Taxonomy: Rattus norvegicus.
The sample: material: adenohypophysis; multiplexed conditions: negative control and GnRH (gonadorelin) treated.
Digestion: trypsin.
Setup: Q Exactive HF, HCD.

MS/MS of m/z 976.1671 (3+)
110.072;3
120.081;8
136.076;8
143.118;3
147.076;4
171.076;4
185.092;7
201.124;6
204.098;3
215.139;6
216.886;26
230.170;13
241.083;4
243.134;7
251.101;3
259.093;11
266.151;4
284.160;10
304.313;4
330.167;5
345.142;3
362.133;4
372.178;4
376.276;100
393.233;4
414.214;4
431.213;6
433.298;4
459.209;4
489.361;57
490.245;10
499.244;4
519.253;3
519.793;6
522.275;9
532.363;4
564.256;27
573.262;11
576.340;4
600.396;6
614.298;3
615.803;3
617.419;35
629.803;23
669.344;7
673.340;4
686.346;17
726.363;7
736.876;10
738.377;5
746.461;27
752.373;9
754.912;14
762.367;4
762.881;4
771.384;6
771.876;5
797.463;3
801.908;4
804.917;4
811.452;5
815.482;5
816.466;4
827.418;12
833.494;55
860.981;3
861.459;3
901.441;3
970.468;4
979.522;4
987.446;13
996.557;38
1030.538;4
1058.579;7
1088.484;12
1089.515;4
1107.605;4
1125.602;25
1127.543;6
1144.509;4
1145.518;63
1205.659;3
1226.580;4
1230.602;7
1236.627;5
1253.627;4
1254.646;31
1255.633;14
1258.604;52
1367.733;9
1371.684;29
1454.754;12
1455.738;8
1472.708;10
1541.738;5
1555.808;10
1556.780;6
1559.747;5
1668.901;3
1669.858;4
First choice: (tmt)-YEFGTC(cam)TGILTSLEEYSEQLK(tmt)
Confidence: firm, 99%
PTMs: a TMT 6/10/11-plex tag on the N-terminus, carbamidomethylation on C6 and a TMT 6/10/11-plex tag on K21
Molecular formula: C125[13C]8H206N26[15N]2O43S
Monoisotopic mass: 2925.4723 Da
Precursor mass error: +2.4 ppm
Matched intensity: 67%
Backbone bonds with an ion: 20 of 20
Precursor neutral mass: 2925.479 Da
Stretches of unproven order: none
Ion assignments: 376.276: y1, 489.361: y2, 617.419: y3, 746.461: y4, 833.494: y5, 996.557: y6, 1125.602: y7, 1254.646: y8, 1367.733: y9, 1454.754: y10, 1555.808: y11, 1668.901: y12, 393.233: b1, 522.275: b2, 669.344: b3, 726.363: b4, 827.418: b5, 987.446: b6, 1088.484: b7, 1145.518: b8, 1258.604: b9, 1371.684: b10, 1559.747: b12, 600.396: y3-NH3, 815.482: y5-H2O, 816.466: y5-NH3, 979.522: y6-NH3, 1107.605: y7-H2O, 1236.627: y8-H2O, 1541.738: b12-H2O, 1230.602: a9, 201.124: internal SL, 215.139: internal LT, 241.083: internal EE-H2O, 243.134: internal LE, 251.101: internal YS, 259.093: internal EE, 330.167: internal SLE, 345.142: internal SEQ, 372.178: internal LEE, 431.213: internal TSLE, 459.209: internal SLEE, 120.081: imm(F), 136.076: imm(Y), 230.170: cleaved tag